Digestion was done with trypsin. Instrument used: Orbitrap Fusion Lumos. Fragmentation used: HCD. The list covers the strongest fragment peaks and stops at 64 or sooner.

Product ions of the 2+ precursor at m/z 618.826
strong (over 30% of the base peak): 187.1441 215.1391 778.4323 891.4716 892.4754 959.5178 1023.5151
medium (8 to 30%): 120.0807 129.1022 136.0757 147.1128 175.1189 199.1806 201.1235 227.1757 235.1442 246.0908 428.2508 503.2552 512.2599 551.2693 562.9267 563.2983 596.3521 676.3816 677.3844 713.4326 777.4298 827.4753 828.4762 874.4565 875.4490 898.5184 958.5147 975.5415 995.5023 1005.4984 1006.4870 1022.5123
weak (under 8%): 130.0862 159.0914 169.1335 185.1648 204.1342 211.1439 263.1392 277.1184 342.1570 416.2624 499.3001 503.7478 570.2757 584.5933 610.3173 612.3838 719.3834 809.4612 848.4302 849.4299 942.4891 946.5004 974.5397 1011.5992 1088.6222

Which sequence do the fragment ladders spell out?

Precursor (2+) at m/z 618.826: neutral mass 1235.637 Da.

y ions: C-terminus first, starting mass water plus a proton (19.018):
y1 175.1189: +156.1011 = R
y3 416.2624: +241.1435 = maybe L/I + Q; order not shown
y4 563.2983: +147.0359 = M(+15.99)
y5 676.3816: +113.0833 = L/I
y6 777.4298: +101.0482 = T
y7 891.4716: +114.0418 = N
y8 1022.5123: +131.0407 = M
From the last y ion up to MH+: 214.13 = maybe L/I + T; order not shown

From these steps alone: [gap 214.13]MNTLM[+15.9949][gap 241.1435]R. L is written for L/I.

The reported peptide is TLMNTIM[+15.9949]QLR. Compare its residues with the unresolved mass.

214.13 = TL (calculated 214.132)
241.1435 = QL (calculated 241.143)
Peptide mass: 1235.637 Da (calculated).

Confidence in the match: secure, 99%
Peak assignments: y1 175.1189, a2 187.1441, b2 215.1391, y3 416.2624, y4-CH4SO 499.3001, y4 563.2983, precursor-NH3++ 610.3173, y5-CH4SO 612.3838, y5 676.3816, y6-CH4SO 713.4326, y6 777.4298, y7-CH4SO 827.4753, y7 891.4716, y8-CH4SO 958.5147, y8 1022.5123